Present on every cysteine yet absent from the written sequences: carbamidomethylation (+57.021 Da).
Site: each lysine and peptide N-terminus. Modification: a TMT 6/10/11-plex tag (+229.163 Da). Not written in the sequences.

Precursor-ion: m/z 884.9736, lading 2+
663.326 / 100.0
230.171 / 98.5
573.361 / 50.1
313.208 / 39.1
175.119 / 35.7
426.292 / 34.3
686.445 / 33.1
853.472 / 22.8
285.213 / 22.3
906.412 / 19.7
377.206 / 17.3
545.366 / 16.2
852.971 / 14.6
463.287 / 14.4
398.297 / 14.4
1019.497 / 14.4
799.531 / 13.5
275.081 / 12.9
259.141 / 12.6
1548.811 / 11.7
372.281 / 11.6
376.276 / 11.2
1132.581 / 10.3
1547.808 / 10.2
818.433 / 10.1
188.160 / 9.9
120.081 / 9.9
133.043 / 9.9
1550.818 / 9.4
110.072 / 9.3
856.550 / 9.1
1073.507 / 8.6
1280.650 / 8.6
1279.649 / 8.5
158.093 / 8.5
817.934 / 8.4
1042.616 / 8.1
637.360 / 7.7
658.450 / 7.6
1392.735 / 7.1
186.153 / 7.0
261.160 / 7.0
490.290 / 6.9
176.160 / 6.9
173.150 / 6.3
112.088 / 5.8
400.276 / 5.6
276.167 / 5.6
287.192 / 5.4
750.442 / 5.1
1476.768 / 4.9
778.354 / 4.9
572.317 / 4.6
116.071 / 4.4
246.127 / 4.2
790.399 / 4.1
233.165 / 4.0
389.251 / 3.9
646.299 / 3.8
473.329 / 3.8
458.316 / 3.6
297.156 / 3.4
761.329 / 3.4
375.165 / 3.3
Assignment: M[+15.9949]LFLLGADGGCITR
Reliability: high
Other possibilities: none
Elemental formula: C74[13C]4H130N19[15N]O22S2; Calculated mass: 1767.9215 Da; Precursor mass error: +6.3 ppm; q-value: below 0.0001; Protein: NADH-ubiquinone oxidoreductase 75 kDa subunit, mitochondrial (Ndufs1, Q91VD9); Residues: 544-557; Species: Mus musculus; Neutral mass: 1767.933 Da; Stretches of unproven order: G6-A7, G9-C11
Fragment assignments:
663.326 / 100.0 y6+
230.171 / 98.5 intact tag
573.361 / 50.1 b3-CH4SO+
313.208 / 39.1 unknown
175.119 / 35.7 y1+
426.292 / 34.3 b2-CH4SO+
686.445 / 33.1 b4-CH4SO+
853.472 / 22.8 p-CH4SO++ 13C
285.213 / 22.3 unknown
906.412 / 19.7 y9+
377.206 / 17.3 b1+
545.366 / 16.2 unknown
852.971 / 14.6 p-CH4SO++
463.287 / 14.4 unknown
398.297 / 14.4 unknown
1019.497 / 14.4 y10+
799.531 / 13.5 b5-CH4SO+
275.081 / 12.9 internal-GGC
259.141 / 12.6 y2-NH3+
1548.811 / 11.7 unknown
372.281 / 11.6 unknown
376.276 / 11.2 unknown
1132.581 / 10.3 y11+
1547.808 / 10.2 unknown
818.433 / 10.1 unknown
188.160 / 9.9 unknown
120.081 / 9.9 imm F
133.043 / 9.9 imm C(cam)
1550.818 / 9.4 unknown
110.072 / 9.3 unknown
856.550 / 9.1 b6-CH4SO+
1073.507 / 8.6 unknown
1280.650 / 8.6 y12+ 13C
1279.649 / 8.5 y12+
158.093 / 8.5 y1-NH3+
817.934 / 8.4 unknown
1042.616 / 8.1 b8-CH4SO+
637.360 / 7.7 b3+
658.450 / 7.6 unknown
1392.735 / 7.1 y13+
186.153 / 7.0 unknown
261.160 / 7.0 unknown
490.290 / 6.9 b2+
176.160 / 6.9 unknown
173.150 / 6.3 unknown
112.088 / 5.8 imm R-NH3
400.276 / 5.6 unknown
276.167 / 5.6 y2+
287.192 / 5.4 unknown
750.442 / 5.1 b4+
1476.768 / 4.9 unknown
778.354 / 4.9 y7+
572.317 / 4.6 unknown
116.071 / 4.4 unknown
246.127 / 4.2 unknown
790.399 / 4.1 unknown
233.165 / 4.0 unknown
389.251 / 3.9 y3+
646.299 / 3.8 y6-NH3+
473.329 / 3.8 unknown
458.316 / 3.6 unknown
297.156 / 3.4 unknown
761.329 / 3.4 y7-NH3+
375.165 / 3.3 unknown

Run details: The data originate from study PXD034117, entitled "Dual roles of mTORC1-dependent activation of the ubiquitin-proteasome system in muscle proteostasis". Sample origin: Mus musculus. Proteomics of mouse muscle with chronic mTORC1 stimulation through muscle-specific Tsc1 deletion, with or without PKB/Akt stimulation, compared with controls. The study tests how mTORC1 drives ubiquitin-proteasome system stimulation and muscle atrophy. Recorded for this sample: material: skeletal muscle. Protein cleavage by trypsin. Instrument | Q Exactive HF.